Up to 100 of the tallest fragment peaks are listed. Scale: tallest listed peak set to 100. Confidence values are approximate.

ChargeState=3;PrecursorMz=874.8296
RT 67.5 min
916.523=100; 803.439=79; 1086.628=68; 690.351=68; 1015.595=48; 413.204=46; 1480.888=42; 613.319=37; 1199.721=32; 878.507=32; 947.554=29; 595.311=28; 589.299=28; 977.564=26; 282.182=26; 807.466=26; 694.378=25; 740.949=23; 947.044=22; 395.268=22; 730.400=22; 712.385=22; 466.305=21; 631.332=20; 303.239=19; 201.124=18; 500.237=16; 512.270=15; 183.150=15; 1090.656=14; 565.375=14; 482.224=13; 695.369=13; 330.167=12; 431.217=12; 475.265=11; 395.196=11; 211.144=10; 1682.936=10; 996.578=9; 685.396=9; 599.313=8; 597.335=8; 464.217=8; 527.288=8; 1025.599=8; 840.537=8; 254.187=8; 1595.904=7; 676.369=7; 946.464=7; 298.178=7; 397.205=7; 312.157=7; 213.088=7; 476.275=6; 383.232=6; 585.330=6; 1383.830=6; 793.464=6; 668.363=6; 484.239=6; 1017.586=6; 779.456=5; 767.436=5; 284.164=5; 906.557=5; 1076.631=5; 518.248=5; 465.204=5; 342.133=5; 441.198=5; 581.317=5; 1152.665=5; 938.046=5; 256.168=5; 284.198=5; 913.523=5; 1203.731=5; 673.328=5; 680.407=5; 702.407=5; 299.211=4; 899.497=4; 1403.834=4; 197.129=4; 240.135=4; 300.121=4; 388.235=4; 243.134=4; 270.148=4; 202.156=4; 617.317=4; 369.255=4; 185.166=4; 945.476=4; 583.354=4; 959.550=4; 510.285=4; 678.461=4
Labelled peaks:
388.235,y3
475.265,y4
589.299,y5
690.351,y6
803.439,y7
916.523,y8
1015.595,y9
1086.628,y10
1199.721,y11
1383.830,y12
1480.888,y13
740.949,y13^2+
1595.904,y14
1682.936,y15
947.044,y17^2+
996.578,y18^2+
201.124,b2
330.167,b3
431.217,b4
518.248,b5
631.332,b6
730.400,b7
712.385,b13^2+
1017.586,b19^2+
673.328,y6-NH3
899.497,y8-NH3
938.046,y17-H2O^2+
312.157,b3-H2O
413.204,b4-H2O
500.237,b5-H2O
613.319,b6-H2O
702.407,a7
183.150,internal-PL-CO
197.129,internal-VP
211.144,internal-PL
213.088,internal-DP
243.134,internal-LE
254.187,internal-PK(prop)-CO
282.182,internal-PK(prop)
284.198,internal-LAV
298.178,internal-PLS
300.121,internal-SDP
395.268,internal-PK(prop)L
466.305,internal-PK(prop)LA
484.239,internal-SDPK(prop)
565.375,internal-PK(prop)LAV
678.461,internal-PK(prop)LAVL
694.378,internal-PLSDPK(prop)
Candidate: SLETSLVPLSDPK(prop)LAVLITNSNVR
Confidence: probable
Mods: propionylation on K13 | Formula: C116H200N30O38 | Precursor error: +1.1 ppm | Bonds covered: 19 of 23 | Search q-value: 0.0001 | Protein: Galactokinase (GALK1, P51570) | Position in protein: 205-228 | Species: Homo sapiens | Observed mass: 2621.467 Da | Residues whose order the peaks leave open: S1-L2, P8-L9, N22-R24

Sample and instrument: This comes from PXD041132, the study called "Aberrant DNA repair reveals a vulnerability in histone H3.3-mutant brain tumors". The sample comes from Homo sapiens. The study asks how pediatric glioma histone H3.3 mutations (K27M, G34R, G34V) affect histone modifications alongside aberrant DNA repair. U2OS cells expressing SNAP-tagged wild-type or mutant H3.3 were extracted, and histone bands were profiled for post-translational modifications by label-free LC-MS/MS, with solvent blanks included. Recorded for this sample: strain: U2OS; material: cells (histone gel bands from total extract). Proteolytic enzyme: trypsin. The peptide ions were fragmented by HCD; the mass spectrometer was Q Exactive HF.